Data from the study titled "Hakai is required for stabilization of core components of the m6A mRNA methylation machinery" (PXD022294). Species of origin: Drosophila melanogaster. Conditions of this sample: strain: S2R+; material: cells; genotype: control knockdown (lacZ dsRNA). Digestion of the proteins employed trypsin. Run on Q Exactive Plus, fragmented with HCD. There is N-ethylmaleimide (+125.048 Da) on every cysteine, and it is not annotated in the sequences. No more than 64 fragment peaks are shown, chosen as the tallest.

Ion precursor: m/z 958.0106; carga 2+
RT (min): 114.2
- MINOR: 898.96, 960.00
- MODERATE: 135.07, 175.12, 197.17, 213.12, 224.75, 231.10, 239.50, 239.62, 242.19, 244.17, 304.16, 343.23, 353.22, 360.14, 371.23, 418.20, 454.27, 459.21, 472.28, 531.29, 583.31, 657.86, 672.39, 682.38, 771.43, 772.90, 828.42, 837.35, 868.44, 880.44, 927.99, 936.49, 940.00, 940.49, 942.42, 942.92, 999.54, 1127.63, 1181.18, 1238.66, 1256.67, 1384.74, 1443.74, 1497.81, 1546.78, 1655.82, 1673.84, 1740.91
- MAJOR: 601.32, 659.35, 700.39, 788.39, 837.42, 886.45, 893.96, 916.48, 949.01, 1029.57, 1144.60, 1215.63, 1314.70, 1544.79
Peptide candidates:
  KIETEVADLKEQLNER (confidence 99%)
Mods: none
Precursor mass error: +0.4 ppm
Cleavages seen: 15 of 15
Precursor neutral mass: 1914.007 Da
Explained peaks:
mz,ion
175.12,y1
231.10,int. ET
242.19,b2
304.16,y2
343.23,a3
353.22,b3-H2O
360.14,int. ETE
371.23,b3
418.20,y3
454.27,b4-H2O
459.21,int. ETEV
472.28,b4
531.29,y4
583.31,b5-H2O
601.32,b5
657.86,y11^2+
659.35,y5
672.39,a6
682.38,b6-H2O
700.39,b6
771.43,b7
772.90,y13^2+
788.39,y6
828.42,y14-H2O^2+
837.42,y14^2+
868.44,b8-H2O
886.45,b8
893.96,y15^2+
916.48,y7
949.01,precursor-H2O^2+
999.54,b9
1029.57,y8
1127.63,b10
1144.60,y9
1215.63,y10
1238.66,b11-H2O
1256.67,b11
1314.70,y11
1384.74,b12
1443.74,y12
1497.81,b13
1544.79,y13
1655.82,y14-H2O
1673.84,y14
1740.91,b15